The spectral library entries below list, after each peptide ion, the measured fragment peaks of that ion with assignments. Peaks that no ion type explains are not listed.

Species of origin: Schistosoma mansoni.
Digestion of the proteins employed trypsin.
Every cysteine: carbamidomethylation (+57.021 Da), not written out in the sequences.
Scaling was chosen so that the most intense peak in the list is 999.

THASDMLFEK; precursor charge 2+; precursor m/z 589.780
```text
{84.0444, 365} [imm E-H2O]
{84.0812, 476} [imm K-NH3]
{86.0971, 942} [imm L/I]
{102.0554, 321} [imm E]
{104.0533, 71} [imm M]
{110.0717, 538} [imm H]
{120.0810, 527} [imm F]
{129.1022, 567} [y(1)-H2O]
{130.0862, 393} [y(1)-NH3]
{147.1129, 488} [y(1)]
{211.1192, 105} [a(2)]
{239.1141, 997} [b(2)]
{258.1450, 303} [y(2)-H2O]
{274.1035, 149} [internal-ASD]
{276.1557, 156} [y(2)]
{310.1503, 250} [b(3)]
{334.1068, 108} [internal-SDM]
{405.1441, 77} [internal-ASDM]
{423.2234, 390} [y(3)]
{512.2098, 64} [b(5)]
{643.2484, 214} [b(6)]
{650.3159, 364} [y(5)-NH3]
{667.3511, 249} [y(5)]
{756.3328, 201} [b(7)]
{869.4050, 220} [y(7)]
{922.4252, 53} [y(8)-H2O]
{940.4444, 999} [y(8)]
```
Estimated confidence: secure

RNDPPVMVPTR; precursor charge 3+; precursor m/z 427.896
```text
{104.0534, 299} [imm M]
{112.0871, 58} [imm R-NH3]
{158.0923, 21} [y(1)-NH3]
{169.1335, 75} [internal-PV-CO]
{171.1132, 16} [internal-PT-CO]
{175.1193, 260} [y(1)]
{187.1138, 26} [y(3)++]
{197.1286, 26} [internal-PV]
{199.1079, 48} [internal-PT]
{242.1198, 17} [b(4)++]
{259.1400, 22} [y(2)-NH3]
{271.1523, 45} [b(2)]
{276.1666, 38} [y(2)]
{355.2097, 27} [y(3)-H2O]
{356.1931, 182} [y(3)-NH3]
{368.1687, 63} [b(3)-H2O]
{369.1519, 39} [b(3)-NH3]
{373.2196, 714} [y(3)]
{386.1786, 999} [b(3)]
{472.2872, 258} [y(4)]
{483.2315, 772} [b(4)]
{603.3283, 713} [y(5)]
{651.3582, 164} [a(6)]
{679.3517, 333} [b(6)]
{702.3988, 141} [y(6)]
{782.4011, 93} [a(7)]
{799.4498, 28} [y(7)]
{810.3929, 191} [b(7)]
```
Estimated confidence: secure